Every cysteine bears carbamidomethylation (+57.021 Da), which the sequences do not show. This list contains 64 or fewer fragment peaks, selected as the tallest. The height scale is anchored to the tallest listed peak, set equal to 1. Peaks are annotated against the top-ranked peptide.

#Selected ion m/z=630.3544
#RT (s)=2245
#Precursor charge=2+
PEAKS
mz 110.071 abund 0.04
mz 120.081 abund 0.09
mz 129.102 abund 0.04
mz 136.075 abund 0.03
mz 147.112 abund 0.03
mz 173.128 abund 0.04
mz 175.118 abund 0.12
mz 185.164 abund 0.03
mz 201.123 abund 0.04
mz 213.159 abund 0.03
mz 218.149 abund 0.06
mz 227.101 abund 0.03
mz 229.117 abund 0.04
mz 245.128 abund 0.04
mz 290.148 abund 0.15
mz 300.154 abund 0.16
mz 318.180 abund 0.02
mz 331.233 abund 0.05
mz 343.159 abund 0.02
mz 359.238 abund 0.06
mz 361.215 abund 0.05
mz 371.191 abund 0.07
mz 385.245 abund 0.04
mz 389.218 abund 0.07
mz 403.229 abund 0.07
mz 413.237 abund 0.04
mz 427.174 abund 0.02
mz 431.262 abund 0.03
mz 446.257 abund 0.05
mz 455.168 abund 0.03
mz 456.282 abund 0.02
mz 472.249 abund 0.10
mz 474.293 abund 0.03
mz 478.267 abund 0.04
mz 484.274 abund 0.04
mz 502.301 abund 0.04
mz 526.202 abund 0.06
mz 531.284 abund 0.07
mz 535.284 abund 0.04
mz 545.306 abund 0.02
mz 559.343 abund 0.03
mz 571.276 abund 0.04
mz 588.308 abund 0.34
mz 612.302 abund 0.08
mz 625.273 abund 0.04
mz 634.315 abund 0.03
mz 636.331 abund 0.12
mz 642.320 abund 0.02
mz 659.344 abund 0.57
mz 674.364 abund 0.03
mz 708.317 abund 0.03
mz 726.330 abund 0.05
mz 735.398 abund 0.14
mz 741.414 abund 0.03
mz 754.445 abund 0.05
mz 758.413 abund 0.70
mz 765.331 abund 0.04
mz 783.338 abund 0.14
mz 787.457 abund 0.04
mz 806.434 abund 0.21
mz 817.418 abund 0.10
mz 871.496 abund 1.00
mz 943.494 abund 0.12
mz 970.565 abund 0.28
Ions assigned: 175.118: y1, 531.284: y5, 588.308: y6, 659.344: y7, 758.413: y8, 871.496: y9, 970.565: y10, 290.148: b3, 389.218: b4, 502.301: b5, 571.276: y6-NH3, 642.320: y7-NH3, 185.164: internal-VL-CO, 213.159: internal-VL, 300.154: internal-LGE, 318.180: internal-AFV, 431.262: internal-AFVL, 120.081: imm(F)
Proposed peptide: AAFVLVAGGLGER
Est. probability: 0.90
Could also be: none
Modified residues: none; Calculated monoisotopic mass: 1258.7034 Da; Matched intensity: 60%; Cleavages seen: 7 of 12; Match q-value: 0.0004; Source protein: UTP-monosaccharide-1-phosphate uridylyltransferase (PPAR00522_LOCUS19656, A0A7S0VJK7); Neutral mass: 1258.694 Da; Order not fixed by the main ion series: A1-F3, G9-E12

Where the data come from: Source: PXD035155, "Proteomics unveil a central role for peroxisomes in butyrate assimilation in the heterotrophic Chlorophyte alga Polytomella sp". Origin (species): Polytomella sp. SAG 198.80. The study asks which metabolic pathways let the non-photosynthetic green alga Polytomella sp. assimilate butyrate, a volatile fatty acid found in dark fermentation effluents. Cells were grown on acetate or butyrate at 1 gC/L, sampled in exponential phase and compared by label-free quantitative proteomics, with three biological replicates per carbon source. Recorded for this sample: strain: SAG 198.80; material: cells; medium: HBP medium with butyrate (1 gC/L); time: exponential growth phase. Digestion of the proteins employed trypsin. Run on Q Exactive HF.